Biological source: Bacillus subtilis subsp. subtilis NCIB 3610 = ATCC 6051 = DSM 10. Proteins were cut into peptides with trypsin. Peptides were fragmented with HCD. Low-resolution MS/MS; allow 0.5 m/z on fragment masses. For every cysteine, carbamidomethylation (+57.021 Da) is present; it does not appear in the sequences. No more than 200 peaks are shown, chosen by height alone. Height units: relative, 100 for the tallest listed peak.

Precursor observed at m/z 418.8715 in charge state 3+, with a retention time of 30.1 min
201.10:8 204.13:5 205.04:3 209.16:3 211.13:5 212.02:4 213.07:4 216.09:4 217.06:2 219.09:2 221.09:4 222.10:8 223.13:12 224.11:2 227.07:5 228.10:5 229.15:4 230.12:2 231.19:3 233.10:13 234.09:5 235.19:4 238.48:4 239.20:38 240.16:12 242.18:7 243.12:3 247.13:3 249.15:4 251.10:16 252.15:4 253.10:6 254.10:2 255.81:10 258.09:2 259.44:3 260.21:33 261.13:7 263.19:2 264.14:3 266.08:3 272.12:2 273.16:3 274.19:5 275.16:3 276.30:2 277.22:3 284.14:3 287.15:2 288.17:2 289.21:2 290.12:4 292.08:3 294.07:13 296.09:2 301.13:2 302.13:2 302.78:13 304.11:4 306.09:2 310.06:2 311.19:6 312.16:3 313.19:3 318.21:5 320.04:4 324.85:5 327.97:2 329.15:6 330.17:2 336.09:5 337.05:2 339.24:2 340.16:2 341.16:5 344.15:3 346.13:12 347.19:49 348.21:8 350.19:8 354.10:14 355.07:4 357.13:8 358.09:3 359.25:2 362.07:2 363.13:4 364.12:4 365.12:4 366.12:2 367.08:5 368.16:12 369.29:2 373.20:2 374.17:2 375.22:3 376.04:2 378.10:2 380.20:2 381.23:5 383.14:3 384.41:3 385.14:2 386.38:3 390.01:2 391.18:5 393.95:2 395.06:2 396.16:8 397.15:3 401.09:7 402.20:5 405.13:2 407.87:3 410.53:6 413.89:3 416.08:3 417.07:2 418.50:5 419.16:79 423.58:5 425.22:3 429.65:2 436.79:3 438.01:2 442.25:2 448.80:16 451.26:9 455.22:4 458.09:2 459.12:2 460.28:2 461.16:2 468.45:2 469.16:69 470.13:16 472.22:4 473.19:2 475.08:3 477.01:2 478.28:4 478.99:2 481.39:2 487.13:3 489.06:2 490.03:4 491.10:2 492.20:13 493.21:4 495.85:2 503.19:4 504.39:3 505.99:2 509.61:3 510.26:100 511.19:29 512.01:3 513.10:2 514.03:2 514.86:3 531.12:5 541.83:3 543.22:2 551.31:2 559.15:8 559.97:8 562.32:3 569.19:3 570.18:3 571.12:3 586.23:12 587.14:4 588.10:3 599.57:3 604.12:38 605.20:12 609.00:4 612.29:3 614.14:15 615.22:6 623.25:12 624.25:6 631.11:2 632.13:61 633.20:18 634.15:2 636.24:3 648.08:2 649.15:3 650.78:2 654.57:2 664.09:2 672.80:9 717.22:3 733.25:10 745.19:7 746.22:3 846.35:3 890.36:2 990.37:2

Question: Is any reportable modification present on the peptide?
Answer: None.

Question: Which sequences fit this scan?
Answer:
- THDDYIYSLK (99%)

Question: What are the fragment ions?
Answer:
239.20,b2
255.81,y4++
260.21,y2
347.19,y3
354.10,b3
355.07,b3 M+1
451.26,y7++
469.16,b4
470.13,b4 M+1
492.20,y4-H2O
510.26,y4
511.19,y4 M+1
614.14,b5-H2O
615.22,b5-H2O M+1
623.25,y5
624.25,y5 M+1
632.13,b5
633.20,b5 M+1

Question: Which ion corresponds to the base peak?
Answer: Identity of m/z 510.26: y4 - the last 4 residues (YSLK), charge 1+.

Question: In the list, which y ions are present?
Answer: y2, y3, y4, y5 and y7.

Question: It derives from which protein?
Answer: 2,3-dihydroxybenzoate-AMP ligase (dhbE, P40871), residues 203 to 212.